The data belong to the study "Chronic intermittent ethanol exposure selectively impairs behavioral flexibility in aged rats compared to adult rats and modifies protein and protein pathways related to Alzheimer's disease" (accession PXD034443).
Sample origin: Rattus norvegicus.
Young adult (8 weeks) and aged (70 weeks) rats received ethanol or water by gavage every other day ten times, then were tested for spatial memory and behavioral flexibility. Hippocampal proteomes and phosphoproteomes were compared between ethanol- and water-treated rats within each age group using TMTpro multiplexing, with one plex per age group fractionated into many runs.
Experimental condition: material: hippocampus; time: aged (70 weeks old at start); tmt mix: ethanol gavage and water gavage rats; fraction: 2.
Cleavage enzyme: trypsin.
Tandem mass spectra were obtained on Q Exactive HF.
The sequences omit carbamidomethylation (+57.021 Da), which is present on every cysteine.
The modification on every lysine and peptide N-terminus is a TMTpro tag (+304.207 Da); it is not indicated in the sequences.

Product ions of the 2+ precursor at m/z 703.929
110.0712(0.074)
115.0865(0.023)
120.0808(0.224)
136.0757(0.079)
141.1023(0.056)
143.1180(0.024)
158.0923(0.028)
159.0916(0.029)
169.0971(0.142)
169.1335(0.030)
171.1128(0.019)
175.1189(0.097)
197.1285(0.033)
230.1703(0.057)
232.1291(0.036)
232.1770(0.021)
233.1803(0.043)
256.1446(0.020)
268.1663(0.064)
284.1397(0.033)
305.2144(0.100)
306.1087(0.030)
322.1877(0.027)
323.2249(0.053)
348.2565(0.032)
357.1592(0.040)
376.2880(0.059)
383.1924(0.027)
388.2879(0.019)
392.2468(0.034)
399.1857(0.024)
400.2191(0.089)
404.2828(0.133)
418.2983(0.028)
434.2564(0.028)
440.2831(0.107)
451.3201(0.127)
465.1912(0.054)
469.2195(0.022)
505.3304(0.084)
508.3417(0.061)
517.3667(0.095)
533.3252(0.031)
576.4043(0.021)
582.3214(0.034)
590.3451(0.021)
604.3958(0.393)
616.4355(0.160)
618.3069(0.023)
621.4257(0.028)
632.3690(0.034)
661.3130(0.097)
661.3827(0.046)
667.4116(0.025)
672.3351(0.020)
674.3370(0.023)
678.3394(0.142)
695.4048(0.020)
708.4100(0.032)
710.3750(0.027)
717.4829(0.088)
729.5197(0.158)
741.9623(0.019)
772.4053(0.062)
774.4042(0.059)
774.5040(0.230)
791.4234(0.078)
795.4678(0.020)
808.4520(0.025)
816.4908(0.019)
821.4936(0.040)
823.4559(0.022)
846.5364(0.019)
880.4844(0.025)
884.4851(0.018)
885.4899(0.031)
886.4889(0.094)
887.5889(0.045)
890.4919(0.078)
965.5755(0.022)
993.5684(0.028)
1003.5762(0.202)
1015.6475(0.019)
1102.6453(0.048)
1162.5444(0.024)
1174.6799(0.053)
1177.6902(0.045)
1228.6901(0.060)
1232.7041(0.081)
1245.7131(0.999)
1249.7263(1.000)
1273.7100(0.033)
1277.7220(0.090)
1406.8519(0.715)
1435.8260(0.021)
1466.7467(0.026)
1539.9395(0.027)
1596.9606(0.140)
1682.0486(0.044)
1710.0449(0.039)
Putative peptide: VLVIPVCFR 99%
Modified residues: only the fixed ones | Molecular formula: C60[13C]7H112N14[15N]2O14S | Share of listed intensity explained: 30% | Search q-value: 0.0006 | From protein: Leucine rich repeats and calponin homology domain containing 1 (Lrch1, F7FCE7) | Precursor neutral mass: 1405.843 Da
Peak labels:
y1: 175.1189
y2: 322.1877
y5: 678.3394
y6: 791.4234
y7: 890.4919
y8: 1003.5762
b1: 404.2828
b2: 517.3667
b3: 616.4355
b4: 729.5197
y1-17: 158.0923
y3-17: 465.1912
y5-17: 661.3130
y6-17: 774.4042
a1: 376.2880
precursor: 1406.8519
PVC internal: 357.1592
imm. F: 120.0808
tag ion: 305.2144